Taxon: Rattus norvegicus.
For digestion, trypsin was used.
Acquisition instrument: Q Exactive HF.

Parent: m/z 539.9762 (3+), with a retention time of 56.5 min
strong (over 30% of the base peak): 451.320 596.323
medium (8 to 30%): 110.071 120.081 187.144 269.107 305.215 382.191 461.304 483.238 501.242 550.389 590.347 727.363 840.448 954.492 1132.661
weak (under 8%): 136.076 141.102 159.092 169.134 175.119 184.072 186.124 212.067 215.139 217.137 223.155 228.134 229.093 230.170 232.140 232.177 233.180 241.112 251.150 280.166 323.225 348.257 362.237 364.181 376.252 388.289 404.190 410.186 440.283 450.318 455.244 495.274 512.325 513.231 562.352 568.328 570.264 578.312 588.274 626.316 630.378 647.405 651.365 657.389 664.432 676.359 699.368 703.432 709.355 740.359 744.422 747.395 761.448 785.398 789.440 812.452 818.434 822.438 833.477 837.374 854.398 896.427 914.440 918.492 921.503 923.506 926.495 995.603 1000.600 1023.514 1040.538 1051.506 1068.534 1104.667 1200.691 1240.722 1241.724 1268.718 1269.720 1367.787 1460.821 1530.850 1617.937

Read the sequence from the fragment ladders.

The neutral mass calculated from the precursor m/z 539.9762 and charge 3+ is 1616.907 Da.

Reading from the C-terminal end, the y series starts at water plus a proton (19.018):
y1 451.320: +432.302 = K(+304.21)
y2 550.389: +99.069 = V
y3 664.432: +114.043 = N
How far from the last y ion to MH+? 953.48 = a gap, left open

b series from the N-terminal end, starting value H+ (1.007):
b2 215.139: +214.132 = a gap that fits L/I + T (order open)
b4 483.238: +268.099 = a gap that fits H + M (order open)
b5 596.323: +113.085 = L/I
b6 727.363: +131.040 = M
b7 840.448: +113.085 = L/I
b8 954.492: +114.044 = N
b9 1068.534: +114.042 = N
From the end of the b ladder to the whole peptide (MH+, less water): 531.37 = a gap that fits K(+304.21) + V (order open)

Sequence with mass gaps: (214.132 Da)(268.099 Da)LMLNNVK(+304.21). I and L are not distinguished.

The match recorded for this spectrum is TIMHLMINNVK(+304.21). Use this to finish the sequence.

- TI: calculated 214.132, observed 214.132
- MH: calculated 268.099, observed 268.099
The whole peptide comes to 1616.907 Da, against 1616.907 measured.

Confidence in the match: 99%
Marked peaks:
y1	451.320
b5	596.323
b6	727.363
imm H	110.071
a2	187.144
b4	483.238
int. IMH	382.191
b7	840.448
y2	550.389
int. MH	269.107
b8	954.492
cleaved tag	305.215
a5	568.328
a4	455.244
b9	1068.534
y4-NH3	761.448
a6	699.368
b6-H2O	709.355
b2	215.139
int. MHLM	513.231
int. HL	251.150
y3-NH3	647.405
y3	664.432
b5-H2O	578.312
int. IMHL	495.274
int. NN	229.093
b9-NH3	1051.506
int. MH-CO	241.112
a7	812.452
int. HL-CO	223.155
b7-H2O	822.438
int. IN	228.134
a8	926.495
a9	1040.538